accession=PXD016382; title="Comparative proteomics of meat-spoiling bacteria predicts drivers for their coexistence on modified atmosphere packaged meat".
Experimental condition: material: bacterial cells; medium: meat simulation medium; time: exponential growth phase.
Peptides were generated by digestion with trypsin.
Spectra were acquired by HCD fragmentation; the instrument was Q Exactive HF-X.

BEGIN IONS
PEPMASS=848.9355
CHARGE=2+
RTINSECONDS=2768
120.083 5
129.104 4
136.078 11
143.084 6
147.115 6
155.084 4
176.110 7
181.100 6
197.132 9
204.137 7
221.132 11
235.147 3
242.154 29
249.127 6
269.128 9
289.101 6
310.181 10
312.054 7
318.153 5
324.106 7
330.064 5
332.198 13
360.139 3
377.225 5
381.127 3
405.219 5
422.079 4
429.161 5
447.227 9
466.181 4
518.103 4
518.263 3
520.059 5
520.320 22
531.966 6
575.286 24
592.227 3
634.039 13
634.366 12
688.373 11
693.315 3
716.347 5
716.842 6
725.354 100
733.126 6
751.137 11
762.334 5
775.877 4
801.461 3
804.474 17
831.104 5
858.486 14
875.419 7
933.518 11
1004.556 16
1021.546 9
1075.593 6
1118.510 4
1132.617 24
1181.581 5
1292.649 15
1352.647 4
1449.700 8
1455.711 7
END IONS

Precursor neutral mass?
1695.856 Da; that is (m/z − 1.00728) times 2.

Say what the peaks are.
147.115 (y1) | 310.181 (y2) | 520.320 (y4) | 634.366 (y5) | 804.474 (y7) | 933.518 (y8) | 1004.556 (y9) | 1075.593 (y10) | 1132.617 (y11) | 1292.649 (y12) | 1455.711 (y13) | 143.084 (b2) | 242.154 (b3) | 405.219 (b4) | 693.315 (b7) | 129.104 (y1-18) | 377.225 (a4) | 289.101 (internal C(cam)GA) | 360.139 (internal C(cam)GAA) | 381.127 (internal YC(cam)G) | 136.078 (Y immonium)

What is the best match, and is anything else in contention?
* AAVYC(cam)GAAEGINPIYK (0.99)

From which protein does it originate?
Cytokinin riboside 5'-monophosphate phosphoribohydrolase (CNY62_05865, A0A1D2KTI9, Brochothrix thermosphacta), residues 4 to 19.

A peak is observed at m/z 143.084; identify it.
m/z 143.084 is identified as b2, representing the first 2 residues (AA), charge 1+.

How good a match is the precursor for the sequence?
Calculated m/z 848.9218 implies an error of +16.1 ppm.